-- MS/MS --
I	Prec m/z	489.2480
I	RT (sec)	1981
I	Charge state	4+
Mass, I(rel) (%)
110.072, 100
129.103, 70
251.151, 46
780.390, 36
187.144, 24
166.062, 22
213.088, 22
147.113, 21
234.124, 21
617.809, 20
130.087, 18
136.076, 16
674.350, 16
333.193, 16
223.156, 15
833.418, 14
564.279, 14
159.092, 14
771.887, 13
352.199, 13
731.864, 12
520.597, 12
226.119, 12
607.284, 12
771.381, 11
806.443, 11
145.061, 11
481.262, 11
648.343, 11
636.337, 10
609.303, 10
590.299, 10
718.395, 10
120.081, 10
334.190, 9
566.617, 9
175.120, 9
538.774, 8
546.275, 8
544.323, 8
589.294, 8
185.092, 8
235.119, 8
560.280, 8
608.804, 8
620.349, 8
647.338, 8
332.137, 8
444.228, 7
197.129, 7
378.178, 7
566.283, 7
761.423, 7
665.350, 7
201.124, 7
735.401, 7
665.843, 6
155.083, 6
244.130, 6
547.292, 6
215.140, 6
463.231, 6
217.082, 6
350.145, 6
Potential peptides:
1. (+43.01)-TLHPDLGTDKDKEQWK (65%)
Observed mass: 1952.963 Da
Matched peaks: 110.072 (imm H); 129.103 (y1-H2O); 251.151 (internal-LH); 780.390 (y13²⁺); 213.088 (internal-PD); 147.113 (y1); 617.809 (y10²⁺); 130.087 (y1-NH3); 674.350 (y11²⁺); 333.193 (y2); 223.156 (internal-LH-CO); 833.418 (y6); 159.092 (imm W); 771.887 (y13-H2O²⁺ isotope); 731.864 (y12²⁺); 520.597 (y13³⁺); 607.284 (b5); 771.381 (y13-H2O²⁺); 145.061 (b1); 481.262 (y7²⁺); 609.303 (y10-H2O²⁺ isotope); 590.299 (y4); 718.395 (y5); 566.617 (y14³⁺ isotope); 538.774 (y8²⁺); 589.294 (y9²⁺); 185.092 (internal-PD-CO); 235.119 (internal-HP); 608.804 (y10-H2O²⁺); 444.228 (y3-NH3); 566.283 (y14³⁺); 665.350 (y11-H2O²⁺); 665.843 (y11-NH3²⁺); 244.130 (internal-DK); 463.231 (internal-LHPD); 217.082 (internal-TD); 350.145 (internal-HPD)

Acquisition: organism=Homo sapiens. Recorded for this sample: material: brain tumor tissue; clinical group: meningioma. Cleavage enzyme: trypsin. The fragmentation method was HCD, and the measurements were made on Q Exactive.